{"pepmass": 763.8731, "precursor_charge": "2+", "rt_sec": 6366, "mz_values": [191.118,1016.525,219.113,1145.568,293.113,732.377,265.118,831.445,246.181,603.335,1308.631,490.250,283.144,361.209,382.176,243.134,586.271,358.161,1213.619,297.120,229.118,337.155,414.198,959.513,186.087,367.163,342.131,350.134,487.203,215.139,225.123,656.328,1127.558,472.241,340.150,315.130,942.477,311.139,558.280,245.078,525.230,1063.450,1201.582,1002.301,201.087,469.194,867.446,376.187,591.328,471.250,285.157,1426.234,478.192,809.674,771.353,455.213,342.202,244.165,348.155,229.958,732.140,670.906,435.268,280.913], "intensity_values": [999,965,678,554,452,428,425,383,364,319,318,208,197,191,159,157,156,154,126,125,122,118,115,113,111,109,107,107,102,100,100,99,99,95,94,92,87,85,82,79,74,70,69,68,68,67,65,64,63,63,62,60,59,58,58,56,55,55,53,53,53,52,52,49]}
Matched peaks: 246.181 y2 +VK | 361.209 y3 +D | 490.250 y4 +E | 603.335 y5 +L | 732.377 y6 +E | 831.445 y7 +V | 1016.525 y9 +GQ | 1145.568 y10 +E | 1308.631 y11 +Y | 219.113 b2 +AF | 382.176 b3 +Y | 472.241 y4-H2O | 942.477 y8-NH3 | 471.250 y8-H2O^2 | 1127.558 y10-H2O | 191.118 a2 | 186.087 internal GQ | 215.139 internal EL-CO | 225.123 internal EL-H2O | 229.118 internal VE | 243.134 internal EL | 245.078 internal ED | 265.118 internal YE-CO | 283.144 internal FY-CO | 285.157 internal GQV | 293.113 internal YE | 297.120 internal EGQ-H2O | 311.139 internal FY | 315.130 internal EGQ | 340.150 internal LED-H2O | 342.202 internal VEL | 350.134 internal YEG | 358.161 internal LED | 414.198 internal EGQV | 478.192 internal YEGQ | 487.203 internal ELED
What it could be:
- AFYEGQVELEDVK (0.99)
PTMs: none
Chemical formula: C69H103N15O24
Explained intensity: 80%
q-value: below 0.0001
Protein's organism: Chlorobaculum tepidum
Residues whose order the peaks leave open: A1-F2, G5-Q6, V12-K13

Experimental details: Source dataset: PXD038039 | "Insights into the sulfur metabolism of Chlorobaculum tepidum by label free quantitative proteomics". The material is from Chlorobaculum tepidum TLS. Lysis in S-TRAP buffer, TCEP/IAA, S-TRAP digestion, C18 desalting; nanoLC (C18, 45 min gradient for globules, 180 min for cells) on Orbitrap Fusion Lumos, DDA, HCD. Sample details: material: whole cell lysate; time: 20 hours post incubation. The protease used was trypsin. The technique used to fragment the peptides was HCD.